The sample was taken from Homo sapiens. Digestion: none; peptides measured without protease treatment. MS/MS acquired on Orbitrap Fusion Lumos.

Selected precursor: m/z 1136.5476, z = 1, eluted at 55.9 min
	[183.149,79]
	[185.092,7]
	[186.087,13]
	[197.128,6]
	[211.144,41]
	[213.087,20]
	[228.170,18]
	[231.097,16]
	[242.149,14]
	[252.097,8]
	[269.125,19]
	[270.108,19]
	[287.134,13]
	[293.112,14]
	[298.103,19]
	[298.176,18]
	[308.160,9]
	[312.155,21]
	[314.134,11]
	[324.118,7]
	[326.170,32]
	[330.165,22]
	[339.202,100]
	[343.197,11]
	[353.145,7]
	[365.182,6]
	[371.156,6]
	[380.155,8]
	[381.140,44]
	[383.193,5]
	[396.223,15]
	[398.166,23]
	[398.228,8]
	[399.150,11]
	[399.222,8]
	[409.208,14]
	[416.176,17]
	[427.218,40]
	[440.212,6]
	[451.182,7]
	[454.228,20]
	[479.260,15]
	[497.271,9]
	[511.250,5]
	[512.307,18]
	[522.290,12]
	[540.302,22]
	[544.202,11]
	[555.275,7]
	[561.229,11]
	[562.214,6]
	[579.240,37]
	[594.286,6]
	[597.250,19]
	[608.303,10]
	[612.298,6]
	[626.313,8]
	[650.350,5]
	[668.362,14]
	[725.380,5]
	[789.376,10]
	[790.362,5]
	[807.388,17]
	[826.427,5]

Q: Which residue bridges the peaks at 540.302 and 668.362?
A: Spacing 128.060 -> glutamine (Q), residue mass 128.059.

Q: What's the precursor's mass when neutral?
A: That works out to 1135.540 Da: (m/z − 1.00728) × 1.

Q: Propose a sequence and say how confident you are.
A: {"LTDPIQGTEY": "near certain"}

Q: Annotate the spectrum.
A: {"269.125": "internal QGT-H2O", "287.134": "internal QGT", "293.112": "y(2)-H2O", "314.134": "internal TDP", "326.170": "internal DPI", "330.165": "b(3)", "339.202": "internal PIQ", "396.223": "internal PIQG", "399.222": "a(4)", "416.176": "internal QGTE", "427.218": "b(4)", "451.182": "y(4)-H2O", "454.228": "internal DPIQ", "497.271": "internal PIQGT", "512.307": "a(5)", "522.290": "b(5)-H2O", "540.302": "b(5)", "579.240": "y(5)-H2O", "597.250": "y(5)", "626.313": "internal PIQGTE", "650.350": "b(6)-H2O", "668.362": "b(6)", "725.380": "b(7)", "789.376": "y(7)-H2O", "790.362": "y(7)-NH3", "807.388": "y(7)", "826.427": "b(8)"}

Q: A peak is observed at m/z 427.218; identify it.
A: m/z 427.218 corresponds to b(4), i.e. the first 4 residues (LTDP), charge 1+.

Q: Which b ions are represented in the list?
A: b3, b4, b5, b6, b7 and b8.

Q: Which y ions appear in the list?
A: y5 and y7.

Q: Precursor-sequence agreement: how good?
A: By calculation the m/z is 1136.5470, which means an error of +0.5 ppm.